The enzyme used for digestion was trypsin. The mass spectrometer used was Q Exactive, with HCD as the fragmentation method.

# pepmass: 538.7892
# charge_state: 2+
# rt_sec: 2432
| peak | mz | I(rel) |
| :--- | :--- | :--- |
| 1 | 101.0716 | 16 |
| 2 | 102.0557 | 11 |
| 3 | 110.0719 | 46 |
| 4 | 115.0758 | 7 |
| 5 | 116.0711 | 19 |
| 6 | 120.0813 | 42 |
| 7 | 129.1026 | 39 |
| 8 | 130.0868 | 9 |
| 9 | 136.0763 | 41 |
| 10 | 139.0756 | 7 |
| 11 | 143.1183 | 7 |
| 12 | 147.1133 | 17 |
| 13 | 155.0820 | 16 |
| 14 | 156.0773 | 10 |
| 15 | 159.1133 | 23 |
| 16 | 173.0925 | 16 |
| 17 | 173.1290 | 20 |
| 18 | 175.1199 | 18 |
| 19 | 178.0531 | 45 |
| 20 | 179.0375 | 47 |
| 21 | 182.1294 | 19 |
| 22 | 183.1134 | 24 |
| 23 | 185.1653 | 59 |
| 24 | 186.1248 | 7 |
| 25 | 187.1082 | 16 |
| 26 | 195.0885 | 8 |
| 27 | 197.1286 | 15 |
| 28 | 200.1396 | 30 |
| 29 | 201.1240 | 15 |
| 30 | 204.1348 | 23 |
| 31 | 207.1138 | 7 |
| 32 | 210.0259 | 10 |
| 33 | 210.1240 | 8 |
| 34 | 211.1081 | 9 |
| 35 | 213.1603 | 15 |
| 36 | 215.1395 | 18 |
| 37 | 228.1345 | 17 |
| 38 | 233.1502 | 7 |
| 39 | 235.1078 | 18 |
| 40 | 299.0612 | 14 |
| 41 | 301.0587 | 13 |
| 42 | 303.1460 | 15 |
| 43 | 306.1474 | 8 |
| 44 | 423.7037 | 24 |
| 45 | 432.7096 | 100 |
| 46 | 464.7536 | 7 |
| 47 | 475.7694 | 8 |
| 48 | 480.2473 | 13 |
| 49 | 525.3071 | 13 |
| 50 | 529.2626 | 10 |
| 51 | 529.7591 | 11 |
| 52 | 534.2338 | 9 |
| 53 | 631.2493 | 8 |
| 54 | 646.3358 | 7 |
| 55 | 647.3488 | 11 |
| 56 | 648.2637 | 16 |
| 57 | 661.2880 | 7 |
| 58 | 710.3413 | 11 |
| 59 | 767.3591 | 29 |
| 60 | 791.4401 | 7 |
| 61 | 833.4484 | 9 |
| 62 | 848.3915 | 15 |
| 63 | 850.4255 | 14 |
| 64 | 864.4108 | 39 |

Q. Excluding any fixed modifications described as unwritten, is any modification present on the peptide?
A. No, none to report.

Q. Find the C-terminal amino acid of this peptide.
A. K = lysine.

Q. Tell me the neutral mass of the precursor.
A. Computed: 1075.564 Da. Method: (m/z − 1.00728) × 2.

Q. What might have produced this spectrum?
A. LVPGTEFEGK, probability 99%

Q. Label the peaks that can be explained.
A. y1 = 147.1133 | y2 = 204.1348 | y4 = 480.2473 | y6 = 710.3413 | y7 = 767.3591 | y8 = 864.4108 | y8(2+) = 432.7096 | b2 = 213.1603 | y1-H2O = 129.1026 | y1-NH3 = 130.0868 | y2-H2O = 186.1248 | y2-NH3 = 187.1082 | y8-H2O(2+) = 423.7037 | a2 = 185.1653 | internal PGTEFE = 661.2880 | Imm-E = 102.0557 | Imm-F = 120.0813